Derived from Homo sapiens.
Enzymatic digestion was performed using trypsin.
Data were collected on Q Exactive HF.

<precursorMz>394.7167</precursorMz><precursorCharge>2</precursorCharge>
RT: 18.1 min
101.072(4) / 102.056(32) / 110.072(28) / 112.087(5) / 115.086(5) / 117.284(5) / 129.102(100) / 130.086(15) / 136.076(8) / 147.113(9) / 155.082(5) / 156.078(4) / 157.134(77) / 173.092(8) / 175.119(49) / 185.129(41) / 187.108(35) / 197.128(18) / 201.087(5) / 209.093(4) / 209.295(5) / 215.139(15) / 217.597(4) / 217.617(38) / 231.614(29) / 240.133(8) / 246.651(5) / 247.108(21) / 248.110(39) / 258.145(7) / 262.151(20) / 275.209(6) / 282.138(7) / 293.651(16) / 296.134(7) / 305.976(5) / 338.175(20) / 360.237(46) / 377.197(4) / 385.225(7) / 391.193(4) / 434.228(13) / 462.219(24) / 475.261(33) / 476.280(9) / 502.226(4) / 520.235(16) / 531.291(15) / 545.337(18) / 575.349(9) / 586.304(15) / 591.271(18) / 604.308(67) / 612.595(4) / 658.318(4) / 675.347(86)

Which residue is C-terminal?
R, arginine.

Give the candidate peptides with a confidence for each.
#1 LAEDGKR (95%)

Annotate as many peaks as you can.
675.35 [y(6)] | 157.13 [a(2)] | 604.31 [y(5)] | 175.12 [y(1)] | 360.24 [y(3)] | 185.13 [b(2)] | 475.26 [y(4)] | 102.06 [E immonium] | 338.18 [y(6)++] | 293.65 [y(5)-H2O++] | 586.30 [y(5)-H2O] | 173.09 [AE-CO internal] | 112.09 [R-NH3 immonium] | 201.09 [AE internal] | 658.32 [y(6)-NH3]

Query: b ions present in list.
b2.

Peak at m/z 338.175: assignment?
The signal at m/z 338.175 is annotated y(6)++: the last 6 residues (AEDGKR), charge 2+.